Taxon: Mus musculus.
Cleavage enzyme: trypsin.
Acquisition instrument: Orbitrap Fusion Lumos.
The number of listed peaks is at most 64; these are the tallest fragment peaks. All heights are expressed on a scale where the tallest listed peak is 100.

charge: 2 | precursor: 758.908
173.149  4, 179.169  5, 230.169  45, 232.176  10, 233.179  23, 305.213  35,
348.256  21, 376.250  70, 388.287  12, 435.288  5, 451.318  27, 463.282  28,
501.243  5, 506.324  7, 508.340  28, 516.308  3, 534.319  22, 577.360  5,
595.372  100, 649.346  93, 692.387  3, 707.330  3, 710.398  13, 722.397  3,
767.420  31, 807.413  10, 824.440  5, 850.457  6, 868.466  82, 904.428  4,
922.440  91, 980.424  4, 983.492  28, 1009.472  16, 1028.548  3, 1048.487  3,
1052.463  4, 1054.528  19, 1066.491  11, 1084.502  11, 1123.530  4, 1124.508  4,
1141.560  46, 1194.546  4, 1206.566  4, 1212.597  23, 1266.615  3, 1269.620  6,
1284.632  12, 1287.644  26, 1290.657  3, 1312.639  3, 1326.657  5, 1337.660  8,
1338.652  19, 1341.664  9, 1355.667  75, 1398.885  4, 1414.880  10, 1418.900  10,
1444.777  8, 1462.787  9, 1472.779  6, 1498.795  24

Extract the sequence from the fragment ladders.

The precursor sits at m/z 758.908 with charge 2+, so the neutral mass is 1515.801 Da.

From the C-terminus, the y series, with water plus one proton (19.018) as its origin:
y1 451.318: +432.300 = K(+304.21)
y2 508.340: +57.022 = G
y3 595.372: +87.032 = S
y4 710.398: +115.026 = D
y5 767.420: +57.022 = G
y6 868.466: +101.046 = T
y7 983.492: +115.026 = D
y8 1054.528: +71.036 = A
y9 1141.560: +87.032 = S
The gap from the last y ion to the whole peptide (MH+) is 375.25, which corresponds to A with the terminal +304.21

Series: b; read from: N-terminus; start: a proton (1.007):
b1 376.250: +375.243 = A with the terminal +304.21
b2 463.282: +87.032 = S
b3 534.319: +71.037 = A
b4 649.346: +115.027 = D
b6 807.413: +158.067 = a gap consistent with A + S, or G + T
b7 922.440: +115.027 = D
b8 1009.472: +87.032 = S
b9 1066.491: +57.019 = G
Spacing between the final b ion and MH+ minus water: 432.31 = K(+304.21)

It matches [TMTpro]-ASADTGDSGK[TMTpro], which is 1515.803 Da by calculation.

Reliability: firm
Peak assignments: 305.213 intact tag, 348.256 a1, 376.250 b1, 435.288 a2, 451.318 y1, 463.282 b2, 506.324 a3, 508.340 y2, 516.308 b3-H2O, 534.319 b3, 577.360 y3-H2O, 595.372 y3, 649.346 b4, 692.387 y4-H2O, 710.398 y4, 767.420 y5, 807.413 b6, 850.457 y6-H2O, 868.466 y6, 904.428 b7-H2O, 922.440 b7, 983.492 y7, 1009.472 b8, 1048.487 b9-H2O, 1054.528 y8, 1066.491 b9, 1141.560 y9